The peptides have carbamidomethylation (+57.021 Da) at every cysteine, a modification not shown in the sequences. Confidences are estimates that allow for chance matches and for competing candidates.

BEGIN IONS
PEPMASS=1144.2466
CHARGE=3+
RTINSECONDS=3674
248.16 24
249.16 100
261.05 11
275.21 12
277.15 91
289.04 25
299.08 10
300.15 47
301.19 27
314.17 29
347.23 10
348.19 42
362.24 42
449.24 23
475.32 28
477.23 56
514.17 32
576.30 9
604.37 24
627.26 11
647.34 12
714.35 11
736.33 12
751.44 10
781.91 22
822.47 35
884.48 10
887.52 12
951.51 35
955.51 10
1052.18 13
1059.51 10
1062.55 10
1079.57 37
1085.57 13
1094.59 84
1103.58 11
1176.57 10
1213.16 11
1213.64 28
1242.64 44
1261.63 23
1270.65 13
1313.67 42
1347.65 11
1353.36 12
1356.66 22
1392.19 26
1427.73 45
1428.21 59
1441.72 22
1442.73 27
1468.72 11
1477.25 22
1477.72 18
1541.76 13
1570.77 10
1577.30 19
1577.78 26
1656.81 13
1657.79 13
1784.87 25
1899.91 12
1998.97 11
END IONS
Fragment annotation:
| m/z | ion |
|---|---|
| 275.21 | y2 |
| 362.24 | y3 |
| 475.32 | y4 |
| 604.37 | y5 |
| 751.44 | y6 |
| 822.47 | y7 |
| 951.51 | y8 |
| 1079.57 | y9 |
| 1242.64 | y10 |
| 1313.67 | y11 |
| 1441.72 | y12 |
| 1656.81 | y14 |
| 1784.87 | y15 |
| 1899.91 | y16 |
| 1998.97 | y17 |
| 1213.16 | y21++ |
| 1270.65 | y22++ |
| 1356.66 | y24++ |
| 1392.19 | y25++ |
| 1427.73 | y26++ |
| 1477.25 | y27++ |
| 1541.76 | y28++ |
| 1577.30 | y29++ |
| 277.15 | b2 |
| 348.19 | b3 |
| 477.23 | b4 |
| 576.30 | b5 |
| 647.34 | b6 |
| 1261.63 | b12 |
| 1062.55 | y9-NH3 |
| 1347.65 | y24-H2O++ |
| 1468.72 | y27-NH3++ |
| 249.16 | a2 |
| 449.24 | a4 |
| 300.15 | internal-AEV |
| 314.17 | internal-LAE |
| 1442.73 | y12 13C |
Interpretation: YLAEVAAGDDKKGIVDQSQQAYQEAFEISKK at M+1
Certainty: 0.90
Modified residues: none
Molecular formula: C151H237N39O52
Theoretical neutral mass: 3428.7100 Da
Matched intensity: 66%
Residues the ladder does not order: Y1-L2, G8-D9, G13-I14, S18-Q19

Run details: Species: Homo sapiens. Experimental condition: clinical group: rheumatoid arthritis; material: CD14+ monocytes; method: LC-MS/MS Q Exactive. The proteins underwent trypsin digestion. The data were collected using HCD fragmentation.